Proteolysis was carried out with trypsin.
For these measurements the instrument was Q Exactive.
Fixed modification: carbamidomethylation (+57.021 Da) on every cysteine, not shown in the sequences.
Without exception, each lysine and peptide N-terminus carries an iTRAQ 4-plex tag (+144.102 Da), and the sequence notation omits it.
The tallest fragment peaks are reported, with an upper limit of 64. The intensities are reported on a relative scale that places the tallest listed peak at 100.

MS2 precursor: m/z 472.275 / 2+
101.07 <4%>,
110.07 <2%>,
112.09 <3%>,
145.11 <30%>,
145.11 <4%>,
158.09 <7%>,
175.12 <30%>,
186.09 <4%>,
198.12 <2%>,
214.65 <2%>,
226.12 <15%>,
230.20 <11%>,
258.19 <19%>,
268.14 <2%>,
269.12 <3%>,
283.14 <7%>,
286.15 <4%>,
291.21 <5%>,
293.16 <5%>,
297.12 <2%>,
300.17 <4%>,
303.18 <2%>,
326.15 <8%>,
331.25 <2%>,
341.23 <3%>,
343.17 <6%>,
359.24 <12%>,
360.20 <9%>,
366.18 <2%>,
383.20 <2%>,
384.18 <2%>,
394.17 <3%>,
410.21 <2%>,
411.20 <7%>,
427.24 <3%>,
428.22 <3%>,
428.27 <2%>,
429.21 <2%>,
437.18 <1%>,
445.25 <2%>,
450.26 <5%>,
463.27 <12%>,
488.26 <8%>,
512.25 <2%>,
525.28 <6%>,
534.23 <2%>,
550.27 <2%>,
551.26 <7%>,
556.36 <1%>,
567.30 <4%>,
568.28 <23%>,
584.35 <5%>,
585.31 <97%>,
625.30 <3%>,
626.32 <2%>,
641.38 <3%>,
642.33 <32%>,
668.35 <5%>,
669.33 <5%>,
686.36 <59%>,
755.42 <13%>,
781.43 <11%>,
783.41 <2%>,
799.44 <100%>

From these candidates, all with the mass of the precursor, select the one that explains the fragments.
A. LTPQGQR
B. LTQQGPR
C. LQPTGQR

A fits best. Matching the b and y ions to the spectrum gives 11 for A, 6 for B and 7 for C.

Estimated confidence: confident
Ions assigned:
585.31	y5
686.36	y6
145.11	whole tag
175.12	y1
568.28	y5-NH3
258.19	b1
226.12	internal PQ
463.27	p-H2O^2+
359.24	b2
230.20	a1
360.20	y3
488.26	y4
411.20	internal PQGQ
158.09	y1-NH3
283.14	internal PQG
343.17	y3-NH3
584.35	b4
669.33	y6-NH3
668.35	y6-H2O
293.16	y5^2+
186.09	internal QG
286.15	y2-NH3
101.07	Imm-Q
641.38	b5
112.09	Imm-R-NH3
341.23	b2-H2O
198.12	internal PQ-CO
331.25	a2
303.18	y2
384.18	internal TPQG
556.36	a4